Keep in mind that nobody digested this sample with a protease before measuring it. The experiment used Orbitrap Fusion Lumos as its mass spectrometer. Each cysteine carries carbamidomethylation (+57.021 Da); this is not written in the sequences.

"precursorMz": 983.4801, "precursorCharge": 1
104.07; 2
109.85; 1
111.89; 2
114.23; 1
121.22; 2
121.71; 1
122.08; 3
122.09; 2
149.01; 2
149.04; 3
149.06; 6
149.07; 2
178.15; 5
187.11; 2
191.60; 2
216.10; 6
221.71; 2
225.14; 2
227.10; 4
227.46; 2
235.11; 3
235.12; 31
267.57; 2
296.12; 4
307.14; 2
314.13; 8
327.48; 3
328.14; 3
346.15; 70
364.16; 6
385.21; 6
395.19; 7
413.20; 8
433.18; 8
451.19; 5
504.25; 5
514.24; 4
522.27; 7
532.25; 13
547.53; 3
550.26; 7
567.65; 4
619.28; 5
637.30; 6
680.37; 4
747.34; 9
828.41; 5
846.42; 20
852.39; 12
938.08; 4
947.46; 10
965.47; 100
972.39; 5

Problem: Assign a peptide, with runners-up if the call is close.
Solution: HPESVSQSL [near certain]

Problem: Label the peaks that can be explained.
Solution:
965.47	prec-H2O
235.12	b2
846.42	y8
532.25	b5-H2O
852.39	b8
747.34	b7-H2O
314.13	int. PES
433.18	b4-H2O
413.20	int. PESV
550.26	b5
522.27	a5
216.10	int. SQ
637.30	b6
364.16	b3
451.19	b4
828.41	y8-H2O
619.28	b6-H2O
227.10	int. PE
296.12	int. PES-H2O
187.11	int. SV